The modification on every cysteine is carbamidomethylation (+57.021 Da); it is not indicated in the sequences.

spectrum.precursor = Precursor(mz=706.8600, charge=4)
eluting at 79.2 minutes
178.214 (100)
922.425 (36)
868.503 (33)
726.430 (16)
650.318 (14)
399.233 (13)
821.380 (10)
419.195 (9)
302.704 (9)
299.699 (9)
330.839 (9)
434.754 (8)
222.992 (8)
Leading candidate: RLGALSGAAALGFASYGAHGAQFPDAYGK
Probability: 60%
Alternatives: -
Peak annotations: y18++ 922.425, b10+ 868.503, b8+ 726.430, y6+ 650.318, b9++ 399.233, b10++ 434.754

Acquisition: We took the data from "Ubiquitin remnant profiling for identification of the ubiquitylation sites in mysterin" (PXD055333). Source organism: Homo sapiens. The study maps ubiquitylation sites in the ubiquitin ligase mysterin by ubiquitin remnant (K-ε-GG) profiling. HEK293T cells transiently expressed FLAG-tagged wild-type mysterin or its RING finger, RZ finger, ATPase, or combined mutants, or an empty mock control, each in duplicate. Enzymatic digestion was performed using trypsin. Spectra were acquired by HCD fragmentation; the instrument was Orbitrap Fusion Lumos.